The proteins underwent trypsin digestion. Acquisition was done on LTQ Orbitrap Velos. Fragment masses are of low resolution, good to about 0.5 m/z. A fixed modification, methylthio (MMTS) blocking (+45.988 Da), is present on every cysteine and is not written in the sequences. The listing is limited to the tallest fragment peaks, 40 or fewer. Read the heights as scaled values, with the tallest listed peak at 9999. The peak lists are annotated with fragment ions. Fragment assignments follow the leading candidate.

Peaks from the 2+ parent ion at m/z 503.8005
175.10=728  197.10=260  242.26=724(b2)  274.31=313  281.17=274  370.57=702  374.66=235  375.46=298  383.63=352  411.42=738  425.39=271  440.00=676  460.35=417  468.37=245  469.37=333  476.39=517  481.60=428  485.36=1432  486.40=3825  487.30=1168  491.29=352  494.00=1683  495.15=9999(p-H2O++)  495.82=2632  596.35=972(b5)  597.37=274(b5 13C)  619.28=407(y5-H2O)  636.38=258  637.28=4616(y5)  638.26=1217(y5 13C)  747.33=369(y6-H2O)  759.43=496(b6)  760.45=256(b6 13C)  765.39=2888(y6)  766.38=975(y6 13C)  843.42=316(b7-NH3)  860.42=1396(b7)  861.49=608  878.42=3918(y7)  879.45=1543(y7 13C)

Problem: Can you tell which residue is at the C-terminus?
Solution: K, lysine.

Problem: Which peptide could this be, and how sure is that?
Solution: KLKPEYTK [99%]

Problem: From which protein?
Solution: Protein disulfide-isomerase (BEMITA_LOCUS10188, A0A9P0F4F9), residues 54 to 61.

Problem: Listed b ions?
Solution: b2, b5, b6 and b7.

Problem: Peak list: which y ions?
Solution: y5, y6 and y7.

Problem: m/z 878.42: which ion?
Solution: The m/z 878.42 peak is y7, meaning the last 7 residues (LKPEYTK), charge 1+.